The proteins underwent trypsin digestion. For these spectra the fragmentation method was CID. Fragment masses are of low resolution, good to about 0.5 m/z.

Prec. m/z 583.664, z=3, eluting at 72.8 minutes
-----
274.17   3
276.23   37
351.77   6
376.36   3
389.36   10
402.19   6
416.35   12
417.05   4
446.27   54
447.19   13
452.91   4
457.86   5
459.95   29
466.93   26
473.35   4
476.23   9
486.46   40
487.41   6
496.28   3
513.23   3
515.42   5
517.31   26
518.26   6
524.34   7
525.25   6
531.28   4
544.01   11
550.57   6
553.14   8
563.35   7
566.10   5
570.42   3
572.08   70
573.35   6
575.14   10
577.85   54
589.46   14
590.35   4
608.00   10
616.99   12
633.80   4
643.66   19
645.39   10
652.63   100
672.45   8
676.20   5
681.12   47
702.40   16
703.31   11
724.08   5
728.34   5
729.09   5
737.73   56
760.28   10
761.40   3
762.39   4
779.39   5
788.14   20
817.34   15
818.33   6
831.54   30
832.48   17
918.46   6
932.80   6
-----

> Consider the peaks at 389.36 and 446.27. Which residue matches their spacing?
Gap: 56.91 | Match: glycine (G) | Residue mass: 57.02

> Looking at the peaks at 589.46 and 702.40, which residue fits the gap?
The residue matching the gap of 112.94 is leucine or isoleucine (L/I), residue mass 113.08.

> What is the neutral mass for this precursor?
With 1.00728 as the proton mass, (m/z − 1.00728) × 3 = 1747.970 Da.

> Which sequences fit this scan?
[TMT6plex]-FVLLETGDQAGITR
Est. probability: 0.99

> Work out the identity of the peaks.
276.23 y2 +TR | 389.36 y3 +I | 446.27 y4 +G | 517.31 y5 +A | 645.39 y6 +Q | 760.28 y7 +D | 817.34 y8 +G | 918.46 y9 +T | 459.95 y9++ | 524.34 y10++ +E | 476.23 b2 +[TMT6plex]-FV | 589.46 b3 +L | 702.40 b4 +L | 831.54 b5 +E | 466.93 b6++ +T | 616.99 b9++ +GDQ | 652.63 b10++ +A | 681.12 b11++ +G | 737.73 b12++ +I | 788.14 b13++ +T | 486.46 b7-H2O++ | 544.01 b8-H2O++ | 608.00 b9-H2O++ | 577.85 prec-H2O+++ | 447.19 y4 13C | 518.26 y5 13C | 590.35 b3 13C | 761.40 y7 13C | 818.33 y8 13C | 832.48 b5 13C

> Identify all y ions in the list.
y2, y3, y4, y5, y6, y7, y8, y9 and y10.

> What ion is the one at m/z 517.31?
m/z 517.31: y5, the last 5 residues (AGITR), charge 1+.

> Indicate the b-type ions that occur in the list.
b2, b3, b4, b5, b6, b9, b10, b11, b12 and b13.